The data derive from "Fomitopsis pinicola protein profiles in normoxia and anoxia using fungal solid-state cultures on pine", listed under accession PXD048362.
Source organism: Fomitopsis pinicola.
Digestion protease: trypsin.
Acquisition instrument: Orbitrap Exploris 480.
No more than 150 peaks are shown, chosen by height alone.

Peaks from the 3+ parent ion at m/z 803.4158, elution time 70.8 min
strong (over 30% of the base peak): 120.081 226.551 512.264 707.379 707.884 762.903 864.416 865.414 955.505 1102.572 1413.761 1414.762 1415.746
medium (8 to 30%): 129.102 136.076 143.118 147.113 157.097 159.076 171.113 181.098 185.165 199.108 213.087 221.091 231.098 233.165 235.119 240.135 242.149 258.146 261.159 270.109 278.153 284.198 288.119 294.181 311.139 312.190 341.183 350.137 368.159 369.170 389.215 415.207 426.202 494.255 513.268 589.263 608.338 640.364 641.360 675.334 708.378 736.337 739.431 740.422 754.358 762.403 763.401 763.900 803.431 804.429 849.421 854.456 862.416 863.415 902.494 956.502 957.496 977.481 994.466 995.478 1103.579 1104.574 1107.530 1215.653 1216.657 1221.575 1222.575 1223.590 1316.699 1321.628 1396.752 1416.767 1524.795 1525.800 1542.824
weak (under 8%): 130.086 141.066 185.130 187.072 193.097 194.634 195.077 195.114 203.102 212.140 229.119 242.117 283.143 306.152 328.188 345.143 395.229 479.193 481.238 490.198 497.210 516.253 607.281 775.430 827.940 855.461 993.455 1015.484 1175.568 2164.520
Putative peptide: VGTEGYFIQPTIFTDVKPHMK
Assignment confidence: 99%
PTMs: none; Molecular formula: C112H170N26O31S; Backbone bonds with an ion: 16 of 20; From protein: Aldehyde dehydrogenase domain-containing protein (FOMPIDRAFT_1131909, S8DX43); Precursor neutral mass: 2407.226 Da
Peak identities: 147.113 is y1; 278.153 is y2; 415.207 is y3; 512.264 is y4; 640.364 is y5; 739.431 is y6; 854.456 is y7; 955.505 is y8; 1102.572 is y9; 1215.653 is y10; 608.338 is y10^2; 1316.699 is y11; 1413.761 is y12; 707.379 is y12^2; 827.940 is y14^2; 157.097 is b2; 258.146 is b3; 607.281 is b6; 130.086 is y1-NH3; 494.255 is y4-H2O; 1396.752 is y12-NH3; 1524.795 is y13-NH3; 762.403 is y13-H2O^2; 762.903 is y13-NH3^2; 240.135 is b3-H2O; 369.170 is b4-H2O; 426.202 is b5-H2O; 589.263 is b6-H2O; 736.337 is b7-H2O; 849.421 is b8-H2O; 977.481 is b9-H2O; 1175.568 is b11-H2O; 129.102 is a2; 141.066 is internal-GT-H2O; 159.076 is internal-GT; 171.113 is internal-PT-CO; 181.098 is internal-PT-H2O; 187.072 is internal-EG; 193.097 is internal-GY-CO; 199.108 is internal-PT; 203.102 is internal-TE-CO; 213.087 is internal-TE-H2O; 221.091 is internal-GY; 231.098 is internal-TE; 233.165 is internal-FI-CO; 235.119 is internal-PH; 242.149 is internal-IQ; 261.159 is internal-FI; 270.109 is internal-GTE-H2O; 283.143 is internal-YF-CO; 288.119 is internal-GTE; 294.181 is internal-PTI-H2O; 311.139 is internal-YF; 312.190 is internal-PTI; 345.143 is internal-GTEG; 350.137 is internal-EGY; 368.159 is internal-GYF; 389.215 is internal-FIQ; 675.334 is internal-PTIFTD; 120.081 is Imm-F; 136.076 is Imm-Y; 513.268 is y4 isotope; 707.884 is y12^2 isotope; 763.401 is y13-NH3^2 isotope; 763.900 is y13-NH3^2 2nd isotope; 855.461 is y7 isotope; 956.502 is y8 isotope; 957.496 is y8 2nd isotope; 1103.579 is y9 isotope; 1104.574 is y9 2nd isotope; 1216.657 is y10 isotope; 1414.762 is y12 isotope; 1525.800 is y13-NH3 isotope